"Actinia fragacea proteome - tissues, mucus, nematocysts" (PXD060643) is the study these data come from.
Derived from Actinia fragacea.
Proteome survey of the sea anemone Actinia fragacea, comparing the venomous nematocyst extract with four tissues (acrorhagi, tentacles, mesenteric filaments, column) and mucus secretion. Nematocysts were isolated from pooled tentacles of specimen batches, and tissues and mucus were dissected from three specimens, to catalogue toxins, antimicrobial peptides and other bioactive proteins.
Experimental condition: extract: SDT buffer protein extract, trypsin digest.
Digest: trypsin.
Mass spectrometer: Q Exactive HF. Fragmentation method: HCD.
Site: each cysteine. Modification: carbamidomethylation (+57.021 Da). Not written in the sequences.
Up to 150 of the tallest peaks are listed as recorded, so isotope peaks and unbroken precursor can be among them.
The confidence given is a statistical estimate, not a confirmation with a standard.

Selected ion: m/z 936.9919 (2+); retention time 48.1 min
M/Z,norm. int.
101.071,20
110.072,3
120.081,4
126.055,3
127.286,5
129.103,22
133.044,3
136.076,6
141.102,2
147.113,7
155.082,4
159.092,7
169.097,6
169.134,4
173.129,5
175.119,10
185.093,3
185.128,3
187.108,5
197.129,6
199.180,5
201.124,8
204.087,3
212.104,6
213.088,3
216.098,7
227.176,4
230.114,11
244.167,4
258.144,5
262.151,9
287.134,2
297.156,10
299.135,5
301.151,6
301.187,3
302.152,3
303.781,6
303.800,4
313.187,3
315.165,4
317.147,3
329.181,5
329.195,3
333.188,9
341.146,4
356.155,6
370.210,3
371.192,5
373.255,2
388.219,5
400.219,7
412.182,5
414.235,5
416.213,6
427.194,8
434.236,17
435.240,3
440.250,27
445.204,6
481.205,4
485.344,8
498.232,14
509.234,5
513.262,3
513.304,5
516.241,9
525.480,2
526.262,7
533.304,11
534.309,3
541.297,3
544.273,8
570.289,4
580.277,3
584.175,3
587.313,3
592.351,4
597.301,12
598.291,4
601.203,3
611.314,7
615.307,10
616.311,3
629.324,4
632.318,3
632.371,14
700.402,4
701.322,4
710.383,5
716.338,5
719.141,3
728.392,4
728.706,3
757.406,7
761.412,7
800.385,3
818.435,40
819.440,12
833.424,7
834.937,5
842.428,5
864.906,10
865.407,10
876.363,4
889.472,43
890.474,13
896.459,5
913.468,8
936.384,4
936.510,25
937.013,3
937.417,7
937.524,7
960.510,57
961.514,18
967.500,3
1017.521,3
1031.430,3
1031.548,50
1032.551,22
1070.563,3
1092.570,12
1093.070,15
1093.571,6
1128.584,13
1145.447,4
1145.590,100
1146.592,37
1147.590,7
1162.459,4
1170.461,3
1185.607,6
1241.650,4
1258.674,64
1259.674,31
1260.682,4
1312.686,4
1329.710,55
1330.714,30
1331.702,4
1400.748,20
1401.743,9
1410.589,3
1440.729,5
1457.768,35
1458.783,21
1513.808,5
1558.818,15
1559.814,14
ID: VSQTGAALNAAAGEVVTASR - 99%
Modified residues: none; Formula: C77H133N25O29; Theoretical neutral mass: 1871.9701 Da; Precursor error: -0.5 ppm; Matched intensity: 67%; Backbone bonds with an ion: 18 of 19; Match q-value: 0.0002; Observed mass: 1871.969 Da; Residues the ladder does not order: V1-S2
Labelled peaks: 175.119 (y1); 262.151 (y2); 333.188 (y3); 434.236 (y4); 533.304 (y5); 632.371 (y6); 761.412 (y7); 818.435 (y8); 889.472 (y9); 960.510 (y10); 1031.548 (y11); 1145.590 (y12); 1258.674 (y13); 1329.710 (y14); 1400.748 (y15); 1457.768 (y16); 1558.818 (y17); 187.108 (b2); 315.165 (b3); 416.213 (b4); 544.273 (b6); 615.307 (b7); 728.392 (b8); 842.428 (b9); 913.468 (b10); 1241.650 (y13-NH3); 1312.686 (y14-NH3); 834.937 (y18-H2O 2+); 169.097 (b2-H2O); 297.156 (b3-H2O); 526.262 (b6-H2O); 597.301 (b7-H2O); 710.383 (b8-H2O); 388.219 (a4); 587.313 (a7); 700.402 (a8); 173.129 (internal VT-CO); 185.128 (internal AL); 201.124 (internal VT); 212.104 (internal QT-H2O); 216.098 (internal SQ); 230.114 (internal QT); 287.134 (internal QTG); 299.135 (internal SQT-H2O); 301.151 (internal TGAA); 313.187 (internal GAAL); 317.147 (internal SQT); 370.210 (internal AALN); 101.071 (imm(Q)); 302.152 (internal TGAA isotope); 435.240 (y4 isotope); 534.309 (y5 isotope); 616.311 (b7 isotope); 819.440 (y8 isotope); 890.474 (y9 isotope); 961.514 (y10 isotope); 1032.551 (y11 isotope); 1146.592 (y12 isotope); 1147.590 (y12 2nd isotope); 1259.674 (y13 isotope); 1260.682 (y13 2nd isotope); 1330.714 (y14 isotope); 1401.743 (y15 isotope); 1458.783 (y16 isotope); 1559.814 (y17 isotope)